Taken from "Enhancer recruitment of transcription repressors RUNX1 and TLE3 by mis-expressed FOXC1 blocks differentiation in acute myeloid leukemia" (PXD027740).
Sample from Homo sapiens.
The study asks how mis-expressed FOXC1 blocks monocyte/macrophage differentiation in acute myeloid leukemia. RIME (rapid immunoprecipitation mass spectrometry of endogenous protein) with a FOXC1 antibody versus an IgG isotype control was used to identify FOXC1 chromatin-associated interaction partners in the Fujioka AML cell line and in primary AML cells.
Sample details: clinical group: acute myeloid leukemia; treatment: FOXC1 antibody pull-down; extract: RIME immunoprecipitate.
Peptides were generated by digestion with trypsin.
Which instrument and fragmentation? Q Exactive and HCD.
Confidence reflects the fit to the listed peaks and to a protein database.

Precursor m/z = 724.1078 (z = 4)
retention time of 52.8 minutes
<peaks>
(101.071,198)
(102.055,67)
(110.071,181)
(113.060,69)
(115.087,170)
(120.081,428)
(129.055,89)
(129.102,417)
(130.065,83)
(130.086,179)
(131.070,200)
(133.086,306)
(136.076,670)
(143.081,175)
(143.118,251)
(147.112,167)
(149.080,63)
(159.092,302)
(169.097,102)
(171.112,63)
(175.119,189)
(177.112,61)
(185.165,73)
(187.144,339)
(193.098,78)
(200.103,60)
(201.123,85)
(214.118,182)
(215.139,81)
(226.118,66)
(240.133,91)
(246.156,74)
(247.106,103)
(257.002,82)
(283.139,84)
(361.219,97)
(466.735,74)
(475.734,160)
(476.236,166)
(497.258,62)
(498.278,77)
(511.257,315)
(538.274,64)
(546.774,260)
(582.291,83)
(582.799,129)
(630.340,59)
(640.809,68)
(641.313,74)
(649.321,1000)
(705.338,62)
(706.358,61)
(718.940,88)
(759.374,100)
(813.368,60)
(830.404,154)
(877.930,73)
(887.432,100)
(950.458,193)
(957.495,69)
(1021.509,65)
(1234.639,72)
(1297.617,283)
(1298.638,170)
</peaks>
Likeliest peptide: GGDLGHLASAAAAAAAAGYPGQQQNFHSVR
Confidence: high
Runners-up: n/a
Matched intensity: 60%
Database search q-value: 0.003
From protein: Forkhead box protein C1 (FOXC1, Q12948)
Protein positions: 479-508
Measured neutral mass: 2892.402 Da
Specificity: one end was not made by the enzyme
Order taken from the database: G1-A11, G18-Y19, P20-Q23, Q24-F26, S28-V29
Annotated peaks: 175.119 is y1 | 361.219 is y3 | 498.278 is y4 | 887.432 is y7 | 1297.617 is y11 | 649.321 is y11++ | 759.374 is y13++ | 830.404 is y15++ | 950.458 is b11 | 475.734 is b11++ | 1021.509 is b12 | 511.257 is b12++ | 546.774 is b13++ | 582.291 is b14++ | 1234.639 is b15 | 640.809 is y11-NH3++ | 466.735 is b11-H2O++ | 115.087 is AA-CO internal | 143.081 is AA internal | 143.118 is LG-CO internal | 171.112 is LG internal | 200.103 is AAG internal | 214.118 is AAA internal | 283.139 is PGQ internal | 101.071 is immonium Q | 110.071 is immonium H | 120.081 is immonium F | 136.076 is immonium Y | 476.236 is b11++ isotope | 641.313 is y11-NH3++ isotope